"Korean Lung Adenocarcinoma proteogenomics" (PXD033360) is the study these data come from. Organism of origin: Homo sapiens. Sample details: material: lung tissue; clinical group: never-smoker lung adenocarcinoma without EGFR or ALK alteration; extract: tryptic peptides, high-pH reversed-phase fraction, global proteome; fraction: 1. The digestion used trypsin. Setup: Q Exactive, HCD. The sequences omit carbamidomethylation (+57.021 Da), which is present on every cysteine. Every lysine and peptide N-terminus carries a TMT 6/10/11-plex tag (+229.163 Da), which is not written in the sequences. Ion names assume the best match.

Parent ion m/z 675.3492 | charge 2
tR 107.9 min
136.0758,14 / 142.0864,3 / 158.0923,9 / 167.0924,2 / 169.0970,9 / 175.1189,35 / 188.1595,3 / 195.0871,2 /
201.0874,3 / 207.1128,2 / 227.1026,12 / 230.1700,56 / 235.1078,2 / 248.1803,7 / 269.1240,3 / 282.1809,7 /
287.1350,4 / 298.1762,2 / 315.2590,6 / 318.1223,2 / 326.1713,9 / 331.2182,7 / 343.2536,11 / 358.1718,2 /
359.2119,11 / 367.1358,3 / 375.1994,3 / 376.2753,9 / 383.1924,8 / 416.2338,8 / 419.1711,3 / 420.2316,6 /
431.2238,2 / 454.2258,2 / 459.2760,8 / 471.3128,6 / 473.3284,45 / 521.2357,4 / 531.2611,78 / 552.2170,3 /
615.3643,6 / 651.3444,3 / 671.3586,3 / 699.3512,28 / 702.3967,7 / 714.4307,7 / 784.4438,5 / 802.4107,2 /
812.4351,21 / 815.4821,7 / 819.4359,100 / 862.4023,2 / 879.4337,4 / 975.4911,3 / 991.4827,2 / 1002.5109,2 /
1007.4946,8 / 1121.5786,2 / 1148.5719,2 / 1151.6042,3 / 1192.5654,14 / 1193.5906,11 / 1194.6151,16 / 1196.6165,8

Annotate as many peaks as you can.
y7: 819.4359
b3: 531.2611
cleaved tag: 230.1700
y1: 175.1189
b5: 699.3512
b6: 812.4351
imm(Y): 136.0758
b1: 359.2119
y1-17: 158.0923
int PA: 169.0970
b2: 416.2338
int PAI: 282.1809
a1: 331.2182
a6: 784.4438
y2-17: 287.1350
y4-17: 521.2357
b7: 975.4911
int AE: 201.0874
a5: 671.3586
y5: 651.3444
y3: 375.1994
y9: 991.4827
int YA: 235.1078
y3-17: 358.1718
y7-17: 802.4107
int YA-28: 207.1128

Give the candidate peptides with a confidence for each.
EGDPAIYAER
Confidence: 99%
Runners-up: none close

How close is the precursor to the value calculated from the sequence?
The error is +0.9 ppm relative to the theoretical m/z of 675.3486.

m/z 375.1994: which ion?
The peak at m/z 375.1994 comes from y3, that is, the last 3 residues (AER), charge 1+.